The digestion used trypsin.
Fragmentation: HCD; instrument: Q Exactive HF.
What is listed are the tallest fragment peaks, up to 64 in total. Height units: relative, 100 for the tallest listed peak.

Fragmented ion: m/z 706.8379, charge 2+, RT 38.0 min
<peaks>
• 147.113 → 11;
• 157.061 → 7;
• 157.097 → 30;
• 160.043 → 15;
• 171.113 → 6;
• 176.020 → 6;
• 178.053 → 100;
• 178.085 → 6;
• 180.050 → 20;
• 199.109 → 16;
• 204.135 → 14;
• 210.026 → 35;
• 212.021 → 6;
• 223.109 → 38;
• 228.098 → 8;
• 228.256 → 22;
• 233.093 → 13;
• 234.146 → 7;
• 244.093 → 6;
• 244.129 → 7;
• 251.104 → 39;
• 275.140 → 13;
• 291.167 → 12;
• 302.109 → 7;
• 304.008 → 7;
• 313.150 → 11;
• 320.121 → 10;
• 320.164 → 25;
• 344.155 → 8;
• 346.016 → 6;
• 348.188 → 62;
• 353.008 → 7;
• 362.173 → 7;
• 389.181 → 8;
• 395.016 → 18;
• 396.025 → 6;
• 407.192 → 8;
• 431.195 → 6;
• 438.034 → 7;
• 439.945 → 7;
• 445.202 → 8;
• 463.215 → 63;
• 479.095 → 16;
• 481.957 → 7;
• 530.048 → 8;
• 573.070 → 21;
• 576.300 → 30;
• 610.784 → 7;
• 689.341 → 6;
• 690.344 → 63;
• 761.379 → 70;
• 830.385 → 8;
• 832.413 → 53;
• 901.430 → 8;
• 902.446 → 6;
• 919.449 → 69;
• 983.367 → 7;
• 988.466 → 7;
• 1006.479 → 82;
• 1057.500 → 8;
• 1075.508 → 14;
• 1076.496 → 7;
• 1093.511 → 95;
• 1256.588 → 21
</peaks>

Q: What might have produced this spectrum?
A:
- GVYSSSAANIDGSGK - 0.99

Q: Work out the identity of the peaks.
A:
147.113	y1 +K
204.135	y2 +G
291.167	y3 +S
348.188	y4 +G
463.215	y5 +D
576.300	y6 +I
690.344	y7 +N
761.379	y8 +A
832.413	y9 +A
919.449	y10 +S
1006.479	y11 +S
1093.511	y12 +S
1256.588	y13 +Y
157.097	b2 +GV
320.164	b3 +Y
407.192	b4 +S
445.202	y5-H2O
901.430	y10-H2O
988.466	y11-H2O
1075.508	y12-H2O
1076.496	y12-NH3
389.181	b4-H2O
223.109	int YS-CO
233.093	int YS-H2O
251.104	int YS
344.155	int SAAN

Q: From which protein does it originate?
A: Glycine-rich cell wall structural protein-like isoform X1 (LOC112457506, A0A6J1Q2J9, Temnothorax curvispinosus), residues 481 to 495; the same sequence is also encoded elsewhere (other genes: 1).

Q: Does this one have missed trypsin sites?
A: No missed cleavages.

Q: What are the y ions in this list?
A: y1, y2, y3, y4, y5, y6, y7, y8, y9, y10, y11, y12 and y13.

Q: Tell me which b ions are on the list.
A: b2, b3 and b4.